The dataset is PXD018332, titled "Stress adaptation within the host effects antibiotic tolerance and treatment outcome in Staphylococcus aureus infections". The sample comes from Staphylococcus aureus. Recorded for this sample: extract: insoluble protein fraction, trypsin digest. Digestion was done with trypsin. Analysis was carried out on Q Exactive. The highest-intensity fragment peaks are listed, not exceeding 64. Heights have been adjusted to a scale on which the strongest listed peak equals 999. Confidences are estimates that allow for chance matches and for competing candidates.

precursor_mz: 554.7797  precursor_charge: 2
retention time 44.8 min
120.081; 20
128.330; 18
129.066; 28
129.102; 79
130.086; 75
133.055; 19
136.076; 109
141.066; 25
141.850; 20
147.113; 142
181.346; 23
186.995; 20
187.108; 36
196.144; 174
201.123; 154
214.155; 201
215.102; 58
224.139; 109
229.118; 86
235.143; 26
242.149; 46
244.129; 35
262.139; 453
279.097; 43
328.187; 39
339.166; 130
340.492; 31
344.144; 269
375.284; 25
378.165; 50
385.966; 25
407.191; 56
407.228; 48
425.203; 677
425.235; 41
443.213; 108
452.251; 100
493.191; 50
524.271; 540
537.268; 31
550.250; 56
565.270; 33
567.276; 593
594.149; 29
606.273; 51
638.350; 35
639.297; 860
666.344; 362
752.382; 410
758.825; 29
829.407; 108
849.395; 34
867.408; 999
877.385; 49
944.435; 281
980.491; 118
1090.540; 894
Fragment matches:
147.113 → y1 +K
262.139 → y2 +D
425.203 → y3 +Y
524.271 → y4 +V
639.297 → y5 +D
752.382 → y6 +L
867.408 → y7 +D
980.491 → y8 +L
242.149 → b2 +QL
129.102 → y1-H2O
130.086 → y1-NH3
244.129 → y2-H2O
407.191 → y3-H2O
849.395 → y7-H2O
224.139 → b2-H2O
339.166 → b3-H2O
452.251 → b4-H2O
567.276 → b5-H2O
666.344 → b6-H2O
829.407 → b7-H2O
944.435 → b8-H2O
214.155 → a2
187.108 → internal DV-CO
201.123 → internal LD-CO
215.102 → internal DV
229.118 → internal LD
279.097 → internal YD
328.187 → internal LDV
344.144 → internal DLD
378.165 → internal DVY
443.213 → internal DLDV
493.191 → internal DVYD
136.076 → Y immonium
Leading candidate: QLDLDVYDK (99%)
Modified residues: none
Formula: C49H77N11O18
Intensity explained: 81%
Cleavages seen: 8 of 8
Organism: Staphylococcus aureus